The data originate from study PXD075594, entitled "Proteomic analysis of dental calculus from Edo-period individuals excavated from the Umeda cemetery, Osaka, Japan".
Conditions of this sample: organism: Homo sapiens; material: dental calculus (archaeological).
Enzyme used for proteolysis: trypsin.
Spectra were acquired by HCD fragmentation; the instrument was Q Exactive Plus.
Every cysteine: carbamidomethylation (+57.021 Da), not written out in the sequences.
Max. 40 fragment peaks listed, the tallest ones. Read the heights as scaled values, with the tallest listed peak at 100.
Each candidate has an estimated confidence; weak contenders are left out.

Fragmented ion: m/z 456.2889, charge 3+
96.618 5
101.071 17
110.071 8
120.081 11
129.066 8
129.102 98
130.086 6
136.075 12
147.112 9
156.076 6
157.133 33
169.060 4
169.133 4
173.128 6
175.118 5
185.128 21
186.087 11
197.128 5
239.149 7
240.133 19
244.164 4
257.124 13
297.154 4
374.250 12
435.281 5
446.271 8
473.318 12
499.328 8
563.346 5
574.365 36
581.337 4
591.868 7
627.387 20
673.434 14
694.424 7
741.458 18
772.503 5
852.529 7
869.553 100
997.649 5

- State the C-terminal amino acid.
  K (lysine).

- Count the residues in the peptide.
  Residue count: 13.

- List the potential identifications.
  #1 IAGQKPVVTVARK	confident, 99%

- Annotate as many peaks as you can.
  101.07 is imm. Q; 129.07 is internal AG; 129.10 is y1-H2O; 130.09 is y1-NH3; 147.11 is y1; 157.13 is a2; 169.13 is internal PV-CO; 185.13 is b2; 186.09 is internal GQ; 197.13 is internal PV; 257.12 is internal AGQ; 374.25 is y3; 435.28 is y8^2; 473.32 is y4; 499.33 is y9^2; 574.37 is y5; 591.87 is y11^2; 627.39 is y12^2; 673.43 is y6; 694.42 is b7; 772.50 is y7; 852.53 is y8-NH3; 869.55 is y8; 997.65 is y9

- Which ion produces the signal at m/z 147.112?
  m/z 147.112, ion y1, the last residue (K), charge 1+.

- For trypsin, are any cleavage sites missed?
  1 (after R12).

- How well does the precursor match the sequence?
  The calculated m/z is 456.2891, so the error is -0.5 ppm.